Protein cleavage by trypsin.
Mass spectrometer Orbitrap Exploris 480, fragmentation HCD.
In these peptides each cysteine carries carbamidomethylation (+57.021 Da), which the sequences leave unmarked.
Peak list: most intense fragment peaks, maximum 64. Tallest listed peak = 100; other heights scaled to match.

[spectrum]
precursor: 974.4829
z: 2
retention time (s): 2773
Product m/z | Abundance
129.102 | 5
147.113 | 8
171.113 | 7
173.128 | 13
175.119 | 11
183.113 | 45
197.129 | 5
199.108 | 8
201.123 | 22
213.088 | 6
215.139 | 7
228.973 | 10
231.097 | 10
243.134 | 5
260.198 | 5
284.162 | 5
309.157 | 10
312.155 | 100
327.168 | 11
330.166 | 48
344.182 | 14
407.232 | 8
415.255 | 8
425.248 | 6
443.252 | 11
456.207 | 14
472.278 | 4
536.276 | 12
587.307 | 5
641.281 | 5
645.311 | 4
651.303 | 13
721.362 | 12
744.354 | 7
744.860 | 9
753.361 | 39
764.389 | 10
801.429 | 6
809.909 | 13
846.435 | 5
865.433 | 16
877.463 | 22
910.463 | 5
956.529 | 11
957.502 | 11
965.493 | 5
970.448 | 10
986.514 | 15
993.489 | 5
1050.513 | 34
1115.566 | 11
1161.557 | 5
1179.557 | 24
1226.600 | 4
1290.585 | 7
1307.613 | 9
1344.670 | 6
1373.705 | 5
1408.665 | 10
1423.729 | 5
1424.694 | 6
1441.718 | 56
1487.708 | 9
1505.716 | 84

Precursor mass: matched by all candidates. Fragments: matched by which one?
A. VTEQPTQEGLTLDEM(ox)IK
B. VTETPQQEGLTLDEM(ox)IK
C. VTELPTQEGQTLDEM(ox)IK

C
Tally of matched b and y ions: 11 for A, 11 for B and 18 for C.

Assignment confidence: 99%
Annotated peaks: 147.113 = y1 | 260.198 = y2 | 407.232 = y3 | 536.276 = y4 | 651.303 = y5 | 764.389 = y6 | 865.433 = y7 | 993.489 = y8 | 1050.513 = y9 | 1179.557 = y10 | 1307.613 = y11 | 1408.665 = y12 | 1505.716 = y13 | 753.361 = y13^2 | 809.909 = y14^2 | 201.123 = b2 | 330.166 = b3 | 443.252 = b4 | 129.102 = y1-H2O | 472.278 = y4-CH4SO | 587.307 = y5-CH4SO | 986.514 = y9-CH4SO | 1115.566 = y10-CH4SO | 1161.557 = y10-H2O | 1290.585 = y11-NH3 | 645.311 = y11-H2O^2 | 1344.670 = y12-CH4SO | 1441.718 = y13-CH4SO | 1487.708 = y13-H2O | 721.362 = y13-CH4SO^2 | 744.354 = y13-H2O^2 | 183.113 = b2-H2O | 312.155 = b3-H2O | 173.128 = a2 | 415.255 = a4 | 171.113 = internal-PT-CO | 197.129 = internal-TL-H2O | 199.108 = internal-PT | 213.088 = internal-TE-H2O | 215.139 = internal-TL | 231.097 = internal-TE | 243.134 = internal-EL | 309.157 = internal-PTQ-H2O | 327.168 = internal-PTQ | 344.182 = internal-TEL | 456.207 = internal-PTQE | 744.860 = y13-H2O^2 isotope